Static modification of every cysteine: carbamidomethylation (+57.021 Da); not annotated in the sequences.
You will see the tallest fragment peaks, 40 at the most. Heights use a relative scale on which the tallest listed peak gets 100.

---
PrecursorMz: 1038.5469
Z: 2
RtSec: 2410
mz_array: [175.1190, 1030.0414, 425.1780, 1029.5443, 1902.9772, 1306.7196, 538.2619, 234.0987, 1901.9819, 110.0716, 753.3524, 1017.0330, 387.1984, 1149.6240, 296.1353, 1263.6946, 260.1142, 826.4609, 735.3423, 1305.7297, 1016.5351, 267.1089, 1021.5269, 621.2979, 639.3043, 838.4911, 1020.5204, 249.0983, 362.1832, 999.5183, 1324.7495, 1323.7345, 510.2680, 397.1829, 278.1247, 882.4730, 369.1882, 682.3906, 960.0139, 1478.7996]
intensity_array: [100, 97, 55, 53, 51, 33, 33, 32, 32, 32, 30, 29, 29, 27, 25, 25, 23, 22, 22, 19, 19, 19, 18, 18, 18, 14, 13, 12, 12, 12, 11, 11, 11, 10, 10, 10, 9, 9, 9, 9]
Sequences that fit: {"GTHELTNPGIAEVTIRPDR": "90%"}
Theoretical neutral mass: 2075.0760 Da
Observed mass: 2075.079 Da
Fragment assignments: 110.07 -> imm(H), 175.12 -> y1, 249.10 -> internal HE-H2O, 267.11 -> internal HE, 278.12 -> b3-H2O, 296.14 -> b3, 369.19 -> y3-H2O, 387.20 -> y3, 397.18 -> a4, 425.18 -> b4, 510.27 -> a5, 538.26 -> b5, 621.30 -> b6-H2O, 639.30 -> b6, 735.34 -> b7-H2O, 753.35 -> b7, 826.46 -> y15++, 838.49 -> y7-H2O, 882.47 -> y16-NH3++, 1020.52 -> b10, 1029.54 -> p-H2O++, 1030.04 -> p-NH3++, 1305.73 -> y12-H2O, 1306.72 -> y12-NH3, 1323.73 -> y12, 1901.98 -> b18, 1902.98 -> b18 isotope

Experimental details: In terms of species, the sample is from Homo sapiens. enzyme=trypsin. Fragmentation used: HCD.